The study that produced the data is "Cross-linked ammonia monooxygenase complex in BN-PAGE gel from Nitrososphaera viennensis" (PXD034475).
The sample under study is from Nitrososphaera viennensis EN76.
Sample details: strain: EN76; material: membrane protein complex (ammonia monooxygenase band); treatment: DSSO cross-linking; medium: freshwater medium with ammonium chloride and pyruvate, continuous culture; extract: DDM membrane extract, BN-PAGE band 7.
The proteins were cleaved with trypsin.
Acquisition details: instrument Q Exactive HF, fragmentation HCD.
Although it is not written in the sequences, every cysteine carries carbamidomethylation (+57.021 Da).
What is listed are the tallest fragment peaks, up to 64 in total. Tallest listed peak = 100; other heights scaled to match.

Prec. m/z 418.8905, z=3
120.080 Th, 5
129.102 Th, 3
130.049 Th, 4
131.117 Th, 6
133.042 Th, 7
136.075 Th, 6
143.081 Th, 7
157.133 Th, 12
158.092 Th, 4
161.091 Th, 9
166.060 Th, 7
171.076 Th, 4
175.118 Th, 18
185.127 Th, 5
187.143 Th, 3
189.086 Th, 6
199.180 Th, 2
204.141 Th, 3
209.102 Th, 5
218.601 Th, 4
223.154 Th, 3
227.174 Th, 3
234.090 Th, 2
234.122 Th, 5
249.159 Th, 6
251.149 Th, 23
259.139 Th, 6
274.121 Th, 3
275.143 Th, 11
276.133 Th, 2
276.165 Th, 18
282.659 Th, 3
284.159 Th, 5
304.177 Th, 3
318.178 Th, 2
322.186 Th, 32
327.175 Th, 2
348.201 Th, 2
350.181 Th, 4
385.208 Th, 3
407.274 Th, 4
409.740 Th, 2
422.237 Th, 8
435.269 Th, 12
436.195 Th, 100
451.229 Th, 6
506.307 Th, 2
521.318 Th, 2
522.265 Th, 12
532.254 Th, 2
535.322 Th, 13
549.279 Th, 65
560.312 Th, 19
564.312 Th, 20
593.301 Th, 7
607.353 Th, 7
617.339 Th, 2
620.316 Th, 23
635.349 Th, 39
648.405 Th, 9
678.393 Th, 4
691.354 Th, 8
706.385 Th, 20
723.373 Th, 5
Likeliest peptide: IHALEAALCTR 99%
Modified residues: only the fixed ones
Molecular formula: C53H91N17O16S
Calculated mass: 1253.6550 Da
Precursor error: -4.3 ppm
Matched intensity: 74%
Protein: Putative CRISPR-associated exonuclease, Cas4 family (NVIE_027860, A0A060HNL8)
Protein positions: 34-44
Neutral mass: 1253.650 Da
Residues the ladder does not order: I1-H2
Explained peaks:
133.042 → imm C(cam)
143.081 → int(AA)
157.133 → int(AL-CO)
158.092 → y1-NH3
175.118 → y1
185.127 → int(AL)
209.102 → int(HA)
218.601 → y3^2
223.154 → a2
251.149 → b2
259.139 → y2-NH3
274.121 → int(LC)
275.143 → y4^2
276.165 → y2
282.659 → b5^2
304.177 → b3-H2O
318.178 → b6^2
322.186 → b3
385.208 → int(ALEA)
407.274 → a4
435.269 → b4
436.195 → y3
451.229 → int(HALE)
532.254 → y4-NH3
549.279 → y4
564.312 → b5
607.353 → a6
617.339 → b6-H2O
620.316 → y5
635.349 → b6
678.393 → a7
691.354 → y6
706.385 → b7